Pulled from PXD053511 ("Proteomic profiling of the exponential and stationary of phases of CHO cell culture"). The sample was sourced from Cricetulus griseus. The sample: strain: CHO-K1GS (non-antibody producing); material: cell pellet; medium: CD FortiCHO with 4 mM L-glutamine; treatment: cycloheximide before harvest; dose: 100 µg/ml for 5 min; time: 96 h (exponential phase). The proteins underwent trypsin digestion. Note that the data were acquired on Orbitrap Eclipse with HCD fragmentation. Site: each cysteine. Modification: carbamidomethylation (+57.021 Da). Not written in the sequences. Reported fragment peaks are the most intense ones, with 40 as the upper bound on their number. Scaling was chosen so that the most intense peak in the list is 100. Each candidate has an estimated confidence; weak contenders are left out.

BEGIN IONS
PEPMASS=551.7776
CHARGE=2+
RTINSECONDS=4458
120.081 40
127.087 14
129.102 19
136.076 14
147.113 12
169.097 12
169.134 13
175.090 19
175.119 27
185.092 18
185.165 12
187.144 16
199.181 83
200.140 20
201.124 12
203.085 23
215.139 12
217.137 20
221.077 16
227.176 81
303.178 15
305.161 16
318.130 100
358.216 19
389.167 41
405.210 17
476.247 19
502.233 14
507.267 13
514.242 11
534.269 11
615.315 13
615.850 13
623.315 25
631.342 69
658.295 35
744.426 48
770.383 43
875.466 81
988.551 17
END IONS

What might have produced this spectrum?
1. AMVEALVAPSD, 99%

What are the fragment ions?
ion	m/z
y3+	318.130
y4+	389.167
b2+	203.085
a2+	175.090
y2+	221.077
b5+	502.233
b6+	615.315
Probably mixed in: ILMLGLDAAGK (2+, m/z 551.32): y1+ 147.113, b2+ 227.176, b3+ 358.216, y7+ 631.342, y8+ 744.426, y9+ 875.466, y10+ 988.551